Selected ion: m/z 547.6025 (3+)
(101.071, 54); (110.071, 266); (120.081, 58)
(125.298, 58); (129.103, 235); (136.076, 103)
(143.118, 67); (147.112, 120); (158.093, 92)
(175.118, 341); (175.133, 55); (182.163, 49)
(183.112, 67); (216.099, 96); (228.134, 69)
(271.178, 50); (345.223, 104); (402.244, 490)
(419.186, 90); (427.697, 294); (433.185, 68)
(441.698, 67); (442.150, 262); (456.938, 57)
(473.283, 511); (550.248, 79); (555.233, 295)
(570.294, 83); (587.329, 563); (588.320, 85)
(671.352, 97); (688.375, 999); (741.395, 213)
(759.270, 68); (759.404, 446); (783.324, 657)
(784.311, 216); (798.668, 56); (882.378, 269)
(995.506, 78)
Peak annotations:
ion	m/z
y1	175.118
y3	345.223
y4	402.244
y5	473.283
y6	587.329
y7	688.375
y8	759.404
b4	442.150
b5	555.233
b8	783.324
b9	882.378
b9++	441.698
y1-NH3	158.093
y2-NH3	271.178
y6-NH3	570.294
y7-NH3	671.352
y8-H2O	741.395
b9-NH3++	433.185
internal TN	216.099
internal IGG	228.134
Imm-H	110.071
Top hit: GSC(+57.02)HIGGNVATNAGGLR (confident, 99%)
Calculated monoisotopic mass: 1639.7849 Da
Mass error: +0.5 ppm
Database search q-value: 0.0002
Species: Homo sapiens

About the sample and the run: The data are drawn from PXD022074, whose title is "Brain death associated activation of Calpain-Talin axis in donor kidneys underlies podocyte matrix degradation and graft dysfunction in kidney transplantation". This sample is of Homo sapiens origin. Sample details: run type: fraction series; material: kidney cortex biopsy, pooled; fraction: gel slice 13. The peptides come from proteins digested with trypsin. Which instrument? Q Exactive HF.